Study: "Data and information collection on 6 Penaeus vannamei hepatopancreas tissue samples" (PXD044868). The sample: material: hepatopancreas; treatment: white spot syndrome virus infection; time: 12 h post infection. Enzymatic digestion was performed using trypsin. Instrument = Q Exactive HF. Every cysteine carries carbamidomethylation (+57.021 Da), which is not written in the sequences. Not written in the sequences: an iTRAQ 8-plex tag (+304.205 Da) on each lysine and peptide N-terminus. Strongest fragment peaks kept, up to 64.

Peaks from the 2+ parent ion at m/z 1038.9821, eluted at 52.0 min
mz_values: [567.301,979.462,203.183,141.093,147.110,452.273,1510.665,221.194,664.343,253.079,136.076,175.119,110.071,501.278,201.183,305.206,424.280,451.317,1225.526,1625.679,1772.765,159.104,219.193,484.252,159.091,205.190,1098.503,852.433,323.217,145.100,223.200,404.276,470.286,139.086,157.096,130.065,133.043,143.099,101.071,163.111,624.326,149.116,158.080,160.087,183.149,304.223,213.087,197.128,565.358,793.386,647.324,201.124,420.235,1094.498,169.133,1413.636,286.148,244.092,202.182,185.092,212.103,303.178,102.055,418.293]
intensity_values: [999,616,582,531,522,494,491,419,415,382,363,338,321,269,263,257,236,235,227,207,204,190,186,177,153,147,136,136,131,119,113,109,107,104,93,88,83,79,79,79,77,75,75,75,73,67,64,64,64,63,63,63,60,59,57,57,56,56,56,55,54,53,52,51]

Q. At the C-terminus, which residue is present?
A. Arginine, R.

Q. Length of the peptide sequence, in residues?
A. 14 residues.

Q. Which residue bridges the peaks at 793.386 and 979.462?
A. Gap of 186.076 observed, consistent with residue mass 186.079 for tryptophan (W).

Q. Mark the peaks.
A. y1 +R (175.119), y2 +Q (303.178), y4 +PT (501.278), y5 +Y (664.343), y6 +E (793.386), y7 +W (979.462), y8 +D (1094.498), y9 +M (1225.526), y12 +GLD (1510.665), y13 +D (1625.679), b1 +F (452.273), b2 +D (567.301), b3 +G (624.326), b5 +LD (852.433), b7 +MD (1098.503), b9 +WE (1413.636), y2-NH3 (286.148), y4-NH3 (484.252), y5-NH3 (647.324), a1 (424.280), imm Q (101.071), imm E (102.055), imm Y (136.076), imm W (159.091)

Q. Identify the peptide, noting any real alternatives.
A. FDGLDMDWEYPTQR
Confidence in the match: 99%
Other candidates: none

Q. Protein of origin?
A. Chitinase (C7M84_014271, A0A423STZ3), residues 168 to 181 (shared; other genes: 7).